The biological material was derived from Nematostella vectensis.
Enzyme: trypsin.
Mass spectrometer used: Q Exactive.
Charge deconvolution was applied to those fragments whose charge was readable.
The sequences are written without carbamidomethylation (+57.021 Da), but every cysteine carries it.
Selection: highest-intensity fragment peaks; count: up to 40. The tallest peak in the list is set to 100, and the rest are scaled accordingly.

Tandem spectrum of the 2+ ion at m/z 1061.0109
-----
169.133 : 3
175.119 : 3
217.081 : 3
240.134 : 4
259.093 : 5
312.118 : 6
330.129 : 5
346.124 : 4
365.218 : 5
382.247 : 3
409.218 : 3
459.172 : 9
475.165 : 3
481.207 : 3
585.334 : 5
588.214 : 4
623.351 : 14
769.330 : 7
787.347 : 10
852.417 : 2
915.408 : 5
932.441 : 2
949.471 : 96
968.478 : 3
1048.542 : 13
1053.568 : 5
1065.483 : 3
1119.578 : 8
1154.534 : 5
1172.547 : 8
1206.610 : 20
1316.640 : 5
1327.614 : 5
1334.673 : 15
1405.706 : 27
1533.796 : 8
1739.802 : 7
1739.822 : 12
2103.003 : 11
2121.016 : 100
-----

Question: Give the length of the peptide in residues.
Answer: Peptide length = 20 residues.

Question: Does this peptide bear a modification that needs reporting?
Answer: Yes, this peptide has acetylation on the N-terminus.

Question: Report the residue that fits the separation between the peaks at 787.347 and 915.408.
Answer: The residue matching the gap of 128.061 is glutamine (Q), residue mass 128.059.

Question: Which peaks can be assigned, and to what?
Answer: 175.119 is y1; 409.218 is y3; 623.351 is y5; 852.417 is y8; 949.471 is y9; 1048.542 is y10; 1119.578 is y11; 1206.610 is y12; 1334.673 is y13; 1405.706 is y14; 1533.796 is y15; 330.129 is b3; 459.172 is b4; 588.214 is b5; 787.347 is b7; 915.408 is b8; 1172.547 is b11; 932.441 is y9-NH3; 312.118 is b3-H2O; 769.330 is b7-H2O; 1154.534 is b11-H2O; 2121.016 is precursor; 217.081 is internal-SE; 259.093 is internal-EE; 346.124 is internal-SEE; 475.165 is internal-SEEE

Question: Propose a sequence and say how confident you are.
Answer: [+42.0106]-ASEEEKAQSAVPGGDTIFSR
P(correct): 0.99
Also possible: nothing close